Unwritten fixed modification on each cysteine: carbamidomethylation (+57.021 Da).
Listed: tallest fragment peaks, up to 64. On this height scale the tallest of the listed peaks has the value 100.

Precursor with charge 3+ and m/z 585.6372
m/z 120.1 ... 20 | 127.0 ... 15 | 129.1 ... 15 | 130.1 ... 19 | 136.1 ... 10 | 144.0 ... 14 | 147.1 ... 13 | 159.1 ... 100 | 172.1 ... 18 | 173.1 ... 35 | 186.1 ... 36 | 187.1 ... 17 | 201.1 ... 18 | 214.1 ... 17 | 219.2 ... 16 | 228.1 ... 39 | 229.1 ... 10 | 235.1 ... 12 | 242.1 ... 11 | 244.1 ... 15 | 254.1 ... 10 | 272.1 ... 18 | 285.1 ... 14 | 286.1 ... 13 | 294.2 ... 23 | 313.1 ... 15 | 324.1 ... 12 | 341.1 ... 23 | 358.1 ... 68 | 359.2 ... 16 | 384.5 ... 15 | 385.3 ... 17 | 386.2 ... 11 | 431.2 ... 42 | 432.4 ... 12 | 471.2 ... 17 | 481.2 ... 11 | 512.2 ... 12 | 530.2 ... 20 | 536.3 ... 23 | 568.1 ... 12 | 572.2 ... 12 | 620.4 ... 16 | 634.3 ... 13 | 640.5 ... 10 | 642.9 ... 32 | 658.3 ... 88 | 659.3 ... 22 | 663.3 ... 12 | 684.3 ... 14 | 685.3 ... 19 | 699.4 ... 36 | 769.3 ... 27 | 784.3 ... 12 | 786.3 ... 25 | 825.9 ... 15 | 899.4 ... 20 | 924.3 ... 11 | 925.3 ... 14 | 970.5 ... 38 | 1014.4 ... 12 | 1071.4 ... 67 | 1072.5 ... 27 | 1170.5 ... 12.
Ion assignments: immonium F = 120.1, a2 = 144.0, y1 = 147.1, immonium W = 159.1, b2 = 172.1, y2 = 294.2, b3 = 358.1, b3 isotope = 359.2, y3 = 431.2, y3 isotope = 432.4, b4 = 471.2, y4 = 530.2, y10²⁺ = 536.3, y12²⁺ = 642.9, y6 = 658.3, y6 isotope = 659.3, b13²⁺ = 663.3, b6 = 684.3, y13²⁺ = 699.4, y7-NH3 = 769.3, y7 = 786.3, y8 = 899.4, y9 = 1014.4, y10 = 1071.4, y10 isotope = 1072.5, y11 = 1170.5
Rank 1: NGWINVGDLQGAVHFK
Certainty: 99%
Elemental formula: C80H119N23O22
Calculated monoisotopic mass: 1753.8900 Da
Share of listed intensity explained: 55%
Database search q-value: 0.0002
Order not fixed by the main ion series: N1-G2, G11-A12

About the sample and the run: The study's record names Drosophila melanogaster and Homo sapiens. The study identifies INTS13 germline variants in families with an oral-facial-digital ciliopathy and tests how they affect Integrator complex assembly. These runs are affinity pull-downs from nuclear extracts of S2 cells expressing tagged wild-type INTS13, the two patient-derived INTS13 variants, or INTS15, compared with control pull-downs, to identify co-purifying Integrator subunits. Proteins were proteolysed with trypsin. Run on Orbitrap Fusion. Fragment m/z values are accurate only to about 0.5.